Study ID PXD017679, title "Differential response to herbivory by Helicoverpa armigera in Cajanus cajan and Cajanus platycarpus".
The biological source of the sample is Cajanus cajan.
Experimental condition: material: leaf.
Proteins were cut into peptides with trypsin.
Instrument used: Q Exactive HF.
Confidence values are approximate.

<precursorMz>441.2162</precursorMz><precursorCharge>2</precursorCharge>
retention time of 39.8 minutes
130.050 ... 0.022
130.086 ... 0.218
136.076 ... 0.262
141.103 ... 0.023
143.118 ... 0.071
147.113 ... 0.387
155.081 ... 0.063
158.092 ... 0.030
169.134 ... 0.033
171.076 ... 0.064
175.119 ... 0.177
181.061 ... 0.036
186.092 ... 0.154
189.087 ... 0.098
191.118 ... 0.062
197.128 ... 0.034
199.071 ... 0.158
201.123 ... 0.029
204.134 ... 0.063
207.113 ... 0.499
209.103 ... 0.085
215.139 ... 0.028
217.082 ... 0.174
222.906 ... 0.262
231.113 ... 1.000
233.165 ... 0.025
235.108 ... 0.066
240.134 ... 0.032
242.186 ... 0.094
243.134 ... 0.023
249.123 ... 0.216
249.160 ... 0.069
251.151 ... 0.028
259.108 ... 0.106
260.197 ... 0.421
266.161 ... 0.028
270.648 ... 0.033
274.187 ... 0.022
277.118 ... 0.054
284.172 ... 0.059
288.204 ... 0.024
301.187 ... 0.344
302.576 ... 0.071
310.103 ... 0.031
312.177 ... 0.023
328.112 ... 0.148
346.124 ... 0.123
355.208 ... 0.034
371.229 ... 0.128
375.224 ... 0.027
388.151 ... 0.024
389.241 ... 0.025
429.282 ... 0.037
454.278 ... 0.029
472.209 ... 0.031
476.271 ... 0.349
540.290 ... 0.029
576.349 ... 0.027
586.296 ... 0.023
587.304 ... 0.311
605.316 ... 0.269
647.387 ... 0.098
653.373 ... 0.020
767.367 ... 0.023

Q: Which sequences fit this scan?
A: {"EFESELK": "95%", "EFESEIK": "5%"}
Leucine and isoleucine cannot be told apart here.

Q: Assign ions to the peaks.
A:
y2	260.20
y1	147.11
y4	476.27
y5-H2O	587.30
y5	605.32
y1-NH3	130.09
a2	249.12
int(ESE-H2O)	328.11
y3-H2O	371.23
int(ESE)	346.12
b2-H2O	259.11
y2-H2O	242.19
b2	277.12
y3	389.24
b3-H2O	388.15